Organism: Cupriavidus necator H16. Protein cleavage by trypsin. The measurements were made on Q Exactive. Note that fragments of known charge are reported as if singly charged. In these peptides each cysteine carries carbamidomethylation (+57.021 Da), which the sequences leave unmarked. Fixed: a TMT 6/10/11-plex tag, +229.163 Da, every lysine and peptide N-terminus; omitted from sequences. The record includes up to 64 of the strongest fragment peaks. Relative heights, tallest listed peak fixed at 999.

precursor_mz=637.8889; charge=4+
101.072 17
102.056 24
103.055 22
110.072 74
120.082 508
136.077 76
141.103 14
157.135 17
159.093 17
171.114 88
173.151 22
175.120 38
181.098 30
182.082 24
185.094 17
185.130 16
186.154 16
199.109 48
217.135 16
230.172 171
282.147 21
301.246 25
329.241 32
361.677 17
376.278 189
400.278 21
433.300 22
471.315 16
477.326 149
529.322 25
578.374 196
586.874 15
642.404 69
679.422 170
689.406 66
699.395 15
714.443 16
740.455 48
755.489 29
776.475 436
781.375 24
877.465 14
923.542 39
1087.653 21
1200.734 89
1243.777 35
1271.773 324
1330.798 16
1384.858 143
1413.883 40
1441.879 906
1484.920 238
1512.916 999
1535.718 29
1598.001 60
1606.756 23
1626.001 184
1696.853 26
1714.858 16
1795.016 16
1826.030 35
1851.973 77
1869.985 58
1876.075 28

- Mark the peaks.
  y1 (376.278) | y2 (477.326) | y3 (578.374) | y4 (679.422) | y5 (776.475) | y6 (923.542) | b1 (329.241) | b2 (400.278) | b3 (471.315) | b8 (1087.653) | b9 (1200.734) | b10 (1271.773) | b11 (1384.858) | b12 (1441.879) | b13 (1512.916) | b14 (1626.001) | y11-H2O (1330.798) | a1 (301.246) | a10 (1243.777) | a12 (1413.883) | a13 (1484.920) | a14 (1598.001) | internal AI-CO (157.135) | internal LG (171.114) | internal PT-H2O (181.098) | internal PS (185.094) | internal AI (185.130) | internal PT (199.109) | imm. F (120.082) | imm. Y (136.077) | whole tag (230.172)

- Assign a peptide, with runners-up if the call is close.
  VAAIRPSYLALGAIFPTTTK
Conf.: 0.99
Alternative assignments: -

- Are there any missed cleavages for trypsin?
  No.

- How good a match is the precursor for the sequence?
  Calculated m/z 637.8871 implies an error of +2.8 ppm.

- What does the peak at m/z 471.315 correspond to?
  Ion: b3. m/z: 471.315. Corresponds to the first 3 residues (VAA), charge 1+.

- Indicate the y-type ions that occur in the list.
  y1, y2, y3, y4, y5 and y6.